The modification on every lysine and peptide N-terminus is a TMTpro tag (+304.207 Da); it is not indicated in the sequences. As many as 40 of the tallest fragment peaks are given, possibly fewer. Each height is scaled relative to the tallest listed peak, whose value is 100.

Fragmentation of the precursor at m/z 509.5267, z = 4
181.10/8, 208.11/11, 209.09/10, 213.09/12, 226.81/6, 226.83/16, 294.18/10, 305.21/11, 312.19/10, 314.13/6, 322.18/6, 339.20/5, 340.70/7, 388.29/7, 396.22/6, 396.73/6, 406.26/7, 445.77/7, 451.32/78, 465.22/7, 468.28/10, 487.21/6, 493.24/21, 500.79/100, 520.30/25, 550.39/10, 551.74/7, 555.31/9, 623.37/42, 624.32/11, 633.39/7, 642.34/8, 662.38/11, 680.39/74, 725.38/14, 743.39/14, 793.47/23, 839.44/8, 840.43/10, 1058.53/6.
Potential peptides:
1) YSSTISDPDTNVK - 99%
Mods: only the fixed ones | Error: +0.5 ppm | Backbone bonds with an ion: 7 of 12
Fragment ions: 451.32 is y1 +K, 550.39 is y2 +V, 468.28 is b1 +Y, 555.31 is b2 +S, 642.34 is b3 +S, 743.39 is b4 +T, 1058.53 is b7 +ISD, 624.32 is b3-H2O, 725.38 is b4-H2O, 314.13 is internal PDT, 305.21 is whole tag

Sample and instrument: Protein cleavage by trypsin. The data come from Orbitrap Fusion Lumos.